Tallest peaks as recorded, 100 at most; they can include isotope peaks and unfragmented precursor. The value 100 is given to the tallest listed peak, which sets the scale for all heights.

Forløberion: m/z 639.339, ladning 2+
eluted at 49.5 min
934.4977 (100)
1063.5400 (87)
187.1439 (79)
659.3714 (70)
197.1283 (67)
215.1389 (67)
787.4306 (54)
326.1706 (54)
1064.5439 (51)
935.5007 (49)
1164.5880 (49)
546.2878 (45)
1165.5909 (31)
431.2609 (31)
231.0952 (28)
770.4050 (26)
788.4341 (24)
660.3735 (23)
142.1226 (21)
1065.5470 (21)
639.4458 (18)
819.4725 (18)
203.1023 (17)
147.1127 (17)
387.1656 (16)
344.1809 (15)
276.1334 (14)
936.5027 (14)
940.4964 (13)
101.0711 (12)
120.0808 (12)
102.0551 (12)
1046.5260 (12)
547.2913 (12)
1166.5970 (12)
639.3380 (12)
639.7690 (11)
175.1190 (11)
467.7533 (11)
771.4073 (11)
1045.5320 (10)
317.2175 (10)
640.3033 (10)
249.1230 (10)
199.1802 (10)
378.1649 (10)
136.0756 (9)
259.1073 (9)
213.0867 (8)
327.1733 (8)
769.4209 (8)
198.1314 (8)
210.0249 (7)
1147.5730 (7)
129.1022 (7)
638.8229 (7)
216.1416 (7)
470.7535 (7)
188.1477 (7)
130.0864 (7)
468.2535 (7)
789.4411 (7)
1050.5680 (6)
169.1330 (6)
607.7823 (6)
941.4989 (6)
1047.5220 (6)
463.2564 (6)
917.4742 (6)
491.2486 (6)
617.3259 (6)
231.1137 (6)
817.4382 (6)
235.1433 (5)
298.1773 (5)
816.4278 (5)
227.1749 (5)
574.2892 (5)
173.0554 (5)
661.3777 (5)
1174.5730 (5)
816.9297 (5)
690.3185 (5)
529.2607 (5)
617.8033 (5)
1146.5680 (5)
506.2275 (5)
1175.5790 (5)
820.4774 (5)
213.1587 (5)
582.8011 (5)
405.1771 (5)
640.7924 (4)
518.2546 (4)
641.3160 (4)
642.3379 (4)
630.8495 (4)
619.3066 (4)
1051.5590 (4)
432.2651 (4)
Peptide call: ITEFQLDNGLK - 0.99
Modified residues: none | Elemental formula: C57H92N14O19 | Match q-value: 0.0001 | From protein: Protease (pqqE, P74305) | Residues: 59-69 | Taxon: Synechocystis sp. | Residues whose order the peaks leave open: G9-L10
Matched peaks:
m/z 934.4977: y8
m/z 1063.5400: y9
m/z 187.1439: a2
m/z 659.3714: y6
m/z 197.1283: b2-H2O
m/z 215.1389: b2
m/z 787.4306: y7
m/z 326.1706: b3-H2O
m/z 1064.5439: y9 iso1
m/z 935.5007: y8 iso1
m/z 1164.5880: y10
m/z 546.2878: y5
m/z 1165.5909: y10 iso1
m/z 431.2609: y4
m/z 231.0952: int(TE)
m/z 770.4050: y7-NH3
m/z 788.4341: y7 iso1
m/z 660.3735: y6 iso1
m/z 1065.5470: y9 iso2
m/z 203.1023: int(TE-CO)
m/z 147.1127: y1
m/z 387.1656: int(EFQ-H2O)
m/z 344.1809: b3
m/z 276.1334: int(FQ)
m/z 936.5027: y8 iso2
m/z 101.0711: imm Q
m/z 120.0808: imm F
m/z 102.0551: imm E
m/z 1046.5260: y9-H2O iso1
m/z 547.2913: y5 iso1
m/z 1166.5970: y10 iso2
m/z 639.3380: precursor++
m/z 467.7533: y8++
m/z 771.4073: y7-NH3 iso1
m/z 1045.5320: y9-H2O
m/z 317.2175: y3
m/z 378.1649: int(TEF)
m/z 213.0867: int(TE-H2O)
m/z 327.1733: b3-H2O iso1
m/z 769.4209: y7-H2O
m/z 198.1314: b2-H2O iso1
m/z 129.1022: y1-H2O
m/z 216.1416: b2 iso1
m/z 188.1477: a2 iso1
m/z 130.0864: y1-NH3
m/z 468.2535: y8++ iso1
m/z 789.4411: y7 iso2
m/z 1047.5220: y9-H2O iso2
m/z 463.2564: a4
m/z 917.4742: y8-NH3
m/z 491.2486: b4
m/z 574.2892: y10-NH3++
m/z 661.3777: y6 iso2
m/z 529.2607: y5-NH3
m/z 1146.5680: y10-H2O
m/z 506.2275: int(TEFQ)
m/z 582.8011: y10++
m/z 405.1771: int(EFQ)
m/z 619.3066: b5
m/z 432.2651: y4 iso1

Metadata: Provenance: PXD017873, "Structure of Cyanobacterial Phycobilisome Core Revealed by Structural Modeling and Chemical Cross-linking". Sample organism: Synechocystis sp. PCC 6803 substr. GT-S. Conditions of this sample: treatment: BS3 chemical cross-linking. The protease here was trypsin. Source instrument: Q Exactive HF.